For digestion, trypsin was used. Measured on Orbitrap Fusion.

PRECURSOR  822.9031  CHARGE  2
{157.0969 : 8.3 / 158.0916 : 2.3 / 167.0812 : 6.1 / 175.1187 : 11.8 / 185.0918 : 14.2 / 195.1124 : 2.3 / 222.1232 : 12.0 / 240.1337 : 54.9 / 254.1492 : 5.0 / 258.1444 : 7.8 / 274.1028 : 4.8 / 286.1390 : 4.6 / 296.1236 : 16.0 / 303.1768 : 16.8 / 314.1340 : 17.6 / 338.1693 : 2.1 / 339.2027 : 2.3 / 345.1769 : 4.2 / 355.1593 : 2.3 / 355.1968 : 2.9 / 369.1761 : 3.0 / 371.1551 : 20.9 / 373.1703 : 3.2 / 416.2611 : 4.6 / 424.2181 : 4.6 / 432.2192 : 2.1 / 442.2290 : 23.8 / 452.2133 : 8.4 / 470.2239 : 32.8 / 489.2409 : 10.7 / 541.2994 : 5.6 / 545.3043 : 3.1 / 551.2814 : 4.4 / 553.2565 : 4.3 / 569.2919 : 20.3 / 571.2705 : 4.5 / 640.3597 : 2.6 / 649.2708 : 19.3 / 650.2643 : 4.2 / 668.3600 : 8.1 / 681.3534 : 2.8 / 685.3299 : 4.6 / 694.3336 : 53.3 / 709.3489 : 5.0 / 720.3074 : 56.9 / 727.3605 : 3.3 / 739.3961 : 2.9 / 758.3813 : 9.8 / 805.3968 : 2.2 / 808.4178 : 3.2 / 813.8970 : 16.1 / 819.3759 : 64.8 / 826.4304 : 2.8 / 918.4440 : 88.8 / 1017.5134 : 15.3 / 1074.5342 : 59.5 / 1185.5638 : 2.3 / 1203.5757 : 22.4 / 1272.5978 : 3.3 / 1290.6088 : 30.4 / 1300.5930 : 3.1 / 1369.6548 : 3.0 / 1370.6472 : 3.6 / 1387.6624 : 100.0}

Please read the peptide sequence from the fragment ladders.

Since the precursor at m/z 822.9031 has charge 2+, its neutral mass is 1643.792 Da.

From a start of water plus a proton (19.018), the y ions read from the C-terminal end:
y1 175.1187: +156.1009 = R
y(n) 303.1768: +128.0581 = a gap consistent with Q, or A + G
y(n) 432.2192: +129.0424 = E
y(n) 489.2409: +57.0217 = G
y(n) 649.2708: +160.0299 = C(+57.02)
y(n) 720.3074: +71.0366 = A
y(n) 819.3759: +99.0685 = V
y(n) 918.4440: +99.0681 = V
y(n) 1017.5134: +99.0694 = V
y(n) 1074.5342: +57.0208 = G
y(n) 1203.5757: +129.0415 = E
y(n) 1290.6088: +87.0331 = S
y(n) 1387.6624: +97.0536 = P
Last y -> MH+ (whole peptide): 257.14 = a gap consistent with E + K, or R + T

b series, N-terminal end first, starting from the mass of a proton (1.007):
b2 258.1444: +257.1371 = a gap consistent with E + K, or R + T
b3 355.1968: +97.0524 = P
b4 442.2290: +87.0322 = S
b5 571.2705: +129.0415 = E
b(n) 727.3605: +156.0900 = a gap consistent with R, or G + V
b(n) 826.4304: +99.0699 = V

Together the steps give <gap 257.1371>PSEGVVVAC[Carbamidomethyl]GE<gap 128.0581>R, with each open stretch written as its mass.

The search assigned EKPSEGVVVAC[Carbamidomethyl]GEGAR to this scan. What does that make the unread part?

EK weighs 257.138, for the gap of 257.1371.
GA weighs 128.059, for the gap of 128.0581.
The whole peptide comes to 1643.794 Da, against 1643.792 measured.

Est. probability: 99%
Peak labels: [(175.1187, "y1"), (303.1768, "y3"), (432.2192, "y4"), (489.2409, "y5"), (649.2708, "y6"), (720.3074, "y7"), (819.3759, "y8"), (918.4440, "y9"), (1017.5134, "y10"), (1074.5342, "y11"), (1203.5757, "y12"), (1290.6088, "y13"), (1387.6624, "y14"), (694.3336, "y14^2"), (758.3813, "y15^2"), (258.1444, "b2"), (355.1968, "b3"), (442.2290, "b4"), (571.2705, "b5"), (727.3605, "b7"), (826.4304, "b8"), (158.0916, "y1-NH3"), (1185.5638, "y12-H2O"), (1272.5978, "y13-H2O"), (1369.6548, "y14-H2O"), (685.3299, "y14-H2O^2"), (240.1337, "b2-H2O"), (338.1693, "b3-NH3"), (424.2181, "b4-H2O"), (553.2565, "b5-H2O"), (709.3489, "b7-H2O"), (808.4178, "b8-H2O"), (813.8970, "precursor-H2O^2"), (157.0969, "int. GV"), (167.0812, "int. PS-H2O"), (185.0918, "int. PS"), (274.1028, "int. SEG"), (286.1390, "int. EGV"), (296.1236, "int. PSE-H2O"), (314.1340, "int. PSE"), (371.1551, "int. PSEG"), (373.1703, "int. SEGV"), (470.2239, "int. PSEGV"), (569.2919, "int. PSEGVV"), (1370.6472, "y14-H2O iso1")]